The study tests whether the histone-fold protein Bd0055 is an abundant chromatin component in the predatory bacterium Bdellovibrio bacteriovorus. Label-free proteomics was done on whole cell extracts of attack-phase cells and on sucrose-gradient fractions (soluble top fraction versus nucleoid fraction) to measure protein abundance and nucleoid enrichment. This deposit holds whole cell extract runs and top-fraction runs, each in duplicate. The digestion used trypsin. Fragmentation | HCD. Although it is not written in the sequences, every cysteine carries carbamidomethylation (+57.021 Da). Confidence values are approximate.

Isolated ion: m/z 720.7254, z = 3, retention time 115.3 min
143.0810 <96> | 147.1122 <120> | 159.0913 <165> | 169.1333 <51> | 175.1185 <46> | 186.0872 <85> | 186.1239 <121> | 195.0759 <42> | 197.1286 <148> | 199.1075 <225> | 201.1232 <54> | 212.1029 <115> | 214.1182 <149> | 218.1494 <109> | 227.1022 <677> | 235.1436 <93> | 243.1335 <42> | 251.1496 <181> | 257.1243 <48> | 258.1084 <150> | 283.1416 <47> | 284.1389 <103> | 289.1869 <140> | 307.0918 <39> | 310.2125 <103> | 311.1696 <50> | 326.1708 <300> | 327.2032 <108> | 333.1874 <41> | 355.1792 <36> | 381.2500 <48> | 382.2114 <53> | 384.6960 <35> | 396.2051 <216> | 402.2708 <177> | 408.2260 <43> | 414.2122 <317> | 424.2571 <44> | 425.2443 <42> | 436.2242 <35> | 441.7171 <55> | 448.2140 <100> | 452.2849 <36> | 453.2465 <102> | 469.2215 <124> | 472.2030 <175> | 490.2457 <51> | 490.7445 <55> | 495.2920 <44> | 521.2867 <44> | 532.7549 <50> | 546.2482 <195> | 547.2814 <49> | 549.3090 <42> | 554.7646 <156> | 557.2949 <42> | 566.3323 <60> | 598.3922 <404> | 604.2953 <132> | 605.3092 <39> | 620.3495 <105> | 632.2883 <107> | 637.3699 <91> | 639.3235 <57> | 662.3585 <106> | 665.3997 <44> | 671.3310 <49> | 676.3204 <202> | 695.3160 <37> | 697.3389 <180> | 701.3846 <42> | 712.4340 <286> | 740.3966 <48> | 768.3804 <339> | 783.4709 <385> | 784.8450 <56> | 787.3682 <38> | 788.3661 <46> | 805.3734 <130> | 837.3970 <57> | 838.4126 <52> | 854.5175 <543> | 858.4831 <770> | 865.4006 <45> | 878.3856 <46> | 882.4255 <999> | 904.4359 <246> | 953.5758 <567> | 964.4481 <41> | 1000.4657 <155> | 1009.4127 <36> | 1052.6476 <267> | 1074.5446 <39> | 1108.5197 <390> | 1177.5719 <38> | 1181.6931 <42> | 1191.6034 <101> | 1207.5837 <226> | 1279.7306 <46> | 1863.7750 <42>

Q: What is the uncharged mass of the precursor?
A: 2159.154 Da. Working: subtract the proton mass 1.00728 from the m/z, then multiply by 3.

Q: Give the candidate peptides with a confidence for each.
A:
1) HLYPWANPEVVAANPVIAAK | 0.99

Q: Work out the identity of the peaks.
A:
143.08 int. AA
147.11 y1
159.09 Imm-W
169.13 int. PV-CO
186.09 int. AN
197.13 int. PV
199.11 int. PE-CO
201.12 y2-NH3
212.10 int. NP
218.15 y2
227.10 int. PE
251.15 b2
257.12 int. AAN
283.14 int. ANP
284.14 int. PW
289.19 y3
310.21 int. PVI
311.17 int. NPV
326.17 int. PEV
381.25 int. PVIA
384.70 b6++
396.21 b3-H2O
402.27 y4
414.21 b3
424.26 int. NPVI
441.72 b7++
452.28 int. PVIAA
469.22 int. PWAN
490.25 b8++
490.74 b8++ M+1
546.25 b9-NH3++
554.76 b9++
598.39 y6
604.30 b10++
695.32 int. PWANPE
697.34 b5
712.43 y7
768.38 b6
783.47 y8
854.52 y9
865.40 b7-NH3
882.43 b7
953.58 y10
1052.65 y11
1108.52 b9
1181.69 y12
1207.58 b10

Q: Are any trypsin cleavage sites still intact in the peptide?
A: None were missed.

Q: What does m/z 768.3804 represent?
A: The signal at m/z 768.3804 corresponds to b6, namely the first 6 residues (HLYPWA), charge 1+.

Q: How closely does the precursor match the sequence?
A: We calculate m/z 720.7249, so the error is +0.7 ppm.

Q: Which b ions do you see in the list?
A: b2, b3, b5, b6, b7, b8, b9 and b10.